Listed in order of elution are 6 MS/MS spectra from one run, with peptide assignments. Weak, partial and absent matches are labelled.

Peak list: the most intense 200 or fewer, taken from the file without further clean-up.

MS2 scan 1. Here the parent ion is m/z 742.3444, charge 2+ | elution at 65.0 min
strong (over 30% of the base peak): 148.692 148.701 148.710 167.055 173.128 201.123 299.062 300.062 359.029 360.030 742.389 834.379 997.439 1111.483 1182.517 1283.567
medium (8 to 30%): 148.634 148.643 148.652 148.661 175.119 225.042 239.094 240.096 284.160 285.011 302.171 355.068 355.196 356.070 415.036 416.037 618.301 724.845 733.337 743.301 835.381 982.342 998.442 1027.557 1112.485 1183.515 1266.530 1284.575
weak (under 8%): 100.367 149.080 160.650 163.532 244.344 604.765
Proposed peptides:
- SITANYTDQWER | very strong
Monoisotopic mass: 1482.6739 Da
Error: +0.2 ppm
Order taken from the database: S1-I2, T7-D8, Q9-E11
Marked peaks: y(1) = 175.119, y(4) = 618.301, y(6) = 834.379, y(7) = 997.439, y(8) = 1111.483, y(9) = 1182.517, y(10) = 1283.567, b(2) = 201.123, b(3) = 302.171, y(10)-NH3 = 1266.530, b(3)-H2O = 284.160, b(4)-H2O = 355.196, a(2) = 173.128, y(6) M+1 = 835.381, y(7) M+1 = 998.442, y(8) M+1 = 1112.485, y(9) M+1 = 1183.515, y(10) M+1 = 1284.575

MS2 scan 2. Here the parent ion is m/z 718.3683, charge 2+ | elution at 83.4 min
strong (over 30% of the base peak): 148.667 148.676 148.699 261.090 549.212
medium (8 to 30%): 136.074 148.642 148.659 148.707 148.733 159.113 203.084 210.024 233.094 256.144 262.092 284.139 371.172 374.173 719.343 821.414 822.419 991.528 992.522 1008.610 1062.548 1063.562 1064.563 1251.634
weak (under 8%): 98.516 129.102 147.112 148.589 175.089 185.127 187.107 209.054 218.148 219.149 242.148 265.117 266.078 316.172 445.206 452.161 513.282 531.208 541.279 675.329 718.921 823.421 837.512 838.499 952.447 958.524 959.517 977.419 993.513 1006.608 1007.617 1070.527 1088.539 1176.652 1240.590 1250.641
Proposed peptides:
- MELAGLSC(cam)ATAIAK | moderate
Marked peaks: y(1) = 147.112, y(2) = 218.148, y(8) = 821.414, y(10) = 991.528, y(11) = 1062.548, b(2) = 261.090, b(3) = 374.173, b(4) = 445.206, y(1)-H2O = 129.102, a(2) = 233.094, b(2) M+1 = 262.092

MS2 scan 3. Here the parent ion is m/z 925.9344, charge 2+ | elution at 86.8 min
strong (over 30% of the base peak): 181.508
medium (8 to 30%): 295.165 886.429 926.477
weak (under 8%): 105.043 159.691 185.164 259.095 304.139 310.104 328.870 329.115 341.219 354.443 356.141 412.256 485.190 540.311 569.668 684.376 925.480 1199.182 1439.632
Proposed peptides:
- VLQAQGSSDPEEESVLY | strong
Monoisotopic mass: 1849.8582 Da
Error: -2.1 ppm
Order taken from the database: V1-Q3, G6-S7, S8-D9, P10-V15, L16-Y17
Marked peaks: y(2) = 295.165, y(13) = 1439.632, b(3) = 341.219, b(4) = 412.256, b(5) = 540.311, b(7) = 684.376, b(9) = 886.429, a(2) = 185.164, internal PEEE = 485.190

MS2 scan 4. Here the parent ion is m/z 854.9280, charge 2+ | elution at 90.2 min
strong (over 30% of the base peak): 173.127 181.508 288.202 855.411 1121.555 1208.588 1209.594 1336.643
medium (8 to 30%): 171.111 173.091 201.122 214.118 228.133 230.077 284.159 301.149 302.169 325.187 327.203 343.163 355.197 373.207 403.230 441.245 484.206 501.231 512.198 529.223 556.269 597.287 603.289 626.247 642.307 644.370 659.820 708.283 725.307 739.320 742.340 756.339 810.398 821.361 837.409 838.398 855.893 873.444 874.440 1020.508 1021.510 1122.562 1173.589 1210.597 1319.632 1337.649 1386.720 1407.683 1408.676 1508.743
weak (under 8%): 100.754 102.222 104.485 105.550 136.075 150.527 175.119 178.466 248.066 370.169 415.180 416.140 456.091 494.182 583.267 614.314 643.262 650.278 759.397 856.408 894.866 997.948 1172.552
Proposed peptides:
- SITAQSTFNDLQDLR | very strong
Monoisotopic mass: 1707.8428 Da
Error: -0.8 ppm
Order taken from the database: S1-I2, L11-Q12
Marked peaks: y(1) = 175.119, y(2) = 288.202, y(3) = 403.230, y(5) = 644.370, y(6) = 759.397, y(7) = 873.444, y(8) = 1020.508, y(9) = 1121.555, y(10) = 1208.588, y(11) = 1336.643, y(12) = 1407.683, b(2) = 201.122, b(3) = 302.169, b(4) = 373.207, y(11)-H2O^2 = 659.820, b(3)-H2O = 284.159, b(4)-H2O = 355.197, a(2) = 173.127, internal TA = 173.091, internal ND = 230.077, internal TAQ = 301.149, internal NDL = 343.163, y(7) M+1 = 874.440, y(8) M+1 = 1021.510, y(9) M+1 = 1122.562, y(10) M+1 = 1209.594, y(10) M+2 = 1210.597, y(11) M+1 = 1337.649, y(12) M+1 = 1408.676

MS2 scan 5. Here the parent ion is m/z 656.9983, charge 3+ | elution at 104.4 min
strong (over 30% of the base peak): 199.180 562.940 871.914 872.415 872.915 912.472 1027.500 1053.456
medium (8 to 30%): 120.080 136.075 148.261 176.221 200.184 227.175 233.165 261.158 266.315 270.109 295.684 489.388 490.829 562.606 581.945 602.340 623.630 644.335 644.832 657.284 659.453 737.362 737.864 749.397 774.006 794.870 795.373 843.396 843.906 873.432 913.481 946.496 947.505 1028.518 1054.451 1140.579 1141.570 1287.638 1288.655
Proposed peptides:
- LIGPDGEFLDYFGQNKR | very strong
Monoisotopic mass: 1967.9741 Da
Error: -0.5 ppm
Order taken from the database: G6-E7, G13-R17
Marked peaks: y(5) = 602.340, y(6) = 749.397, y(7) = 912.472, y(8) = 1027.500, y(9) = 1140.579, y(10) = 1287.638, y(10)^2 = 644.335, y(12)^2 = 737.362, y(13)^2 = 794.870, y(14)^2 = 843.396, y(14)^3 = 562.606, y(15)^2 = 871.914, b(2) = 227.175, a(2) = 199.180, internal FL-CO = 233.165, internal FL = 261.158, internal GPD = 270.109, immonium F = 120.080, immonium Y = 136.075, a(2) M+1 = 200.184, y(10)^2 M+1 = 644.832, y(12)^2 M+1 = 737.864, y(13)^2 M+1 = 795.373, y(15)^2 M+1 = 872.415, y(15)^2 M+2 = 872.915, y(7) M+1 = 913.481

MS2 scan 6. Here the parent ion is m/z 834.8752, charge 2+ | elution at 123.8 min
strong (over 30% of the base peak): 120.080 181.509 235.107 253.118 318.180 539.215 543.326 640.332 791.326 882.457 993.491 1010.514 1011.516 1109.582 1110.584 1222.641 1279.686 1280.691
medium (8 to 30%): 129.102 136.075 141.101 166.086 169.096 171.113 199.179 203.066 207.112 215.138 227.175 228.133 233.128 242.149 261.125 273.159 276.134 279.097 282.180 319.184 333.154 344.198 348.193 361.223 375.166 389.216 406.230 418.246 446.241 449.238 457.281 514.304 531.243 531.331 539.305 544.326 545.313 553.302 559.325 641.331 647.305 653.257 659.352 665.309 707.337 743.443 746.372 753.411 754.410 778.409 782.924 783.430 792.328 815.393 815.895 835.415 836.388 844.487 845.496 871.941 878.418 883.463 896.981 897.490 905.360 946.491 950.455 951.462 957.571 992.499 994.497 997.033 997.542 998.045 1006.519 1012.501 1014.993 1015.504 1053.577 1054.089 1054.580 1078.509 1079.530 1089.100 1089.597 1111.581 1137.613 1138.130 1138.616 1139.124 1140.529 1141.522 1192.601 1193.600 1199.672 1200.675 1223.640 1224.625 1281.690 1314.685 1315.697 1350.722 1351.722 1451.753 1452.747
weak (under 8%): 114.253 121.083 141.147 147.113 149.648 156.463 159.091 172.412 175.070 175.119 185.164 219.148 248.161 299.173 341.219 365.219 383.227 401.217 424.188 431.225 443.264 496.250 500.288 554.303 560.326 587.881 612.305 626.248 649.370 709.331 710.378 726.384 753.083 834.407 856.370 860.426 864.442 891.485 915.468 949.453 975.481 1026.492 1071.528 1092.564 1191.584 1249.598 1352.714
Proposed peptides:
- SFITTDVNPYYDSF | strong
Monoisotopic mass: 1667.7355 Da
Error: +0.2 ppm
Order taken from the database: S1-F2, T5-D6, Y10-D12
Marked peaks: y(1) = 166.086, y(2) = 253.118, y(6) = 791.326, y(7) = 905.360, b(2) = 235.107, b(3) = 348.193, b(4) = 449.238, b(6) = 665.309, b(8) = 878.418, b(9) = 975.481, b(4)-H2O = 431.225, b(6)-H2O = 647.305, b(7)-H2O = 746.372, b(8)-H2O = 860.426, a(2) = 207.112, immonium F = 120.080, immonium Y = 136.075, immonium F M+1 = 121.083, y(6) M+1 = 792.328

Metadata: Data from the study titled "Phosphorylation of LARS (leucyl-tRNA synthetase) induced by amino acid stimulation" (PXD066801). The sample material stems from Homo sapiens. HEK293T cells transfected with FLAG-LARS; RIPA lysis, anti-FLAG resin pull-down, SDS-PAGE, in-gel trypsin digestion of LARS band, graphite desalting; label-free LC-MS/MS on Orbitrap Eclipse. Sample details: strain: HEK293T; material: cells; genotype: overexpression of FLAG-tagged LARS; extract: anti-FLAG affinity purification, in-gel digest of LARS band. The protease used was trypsin. Note that the instrument was Orbitrap Eclipse.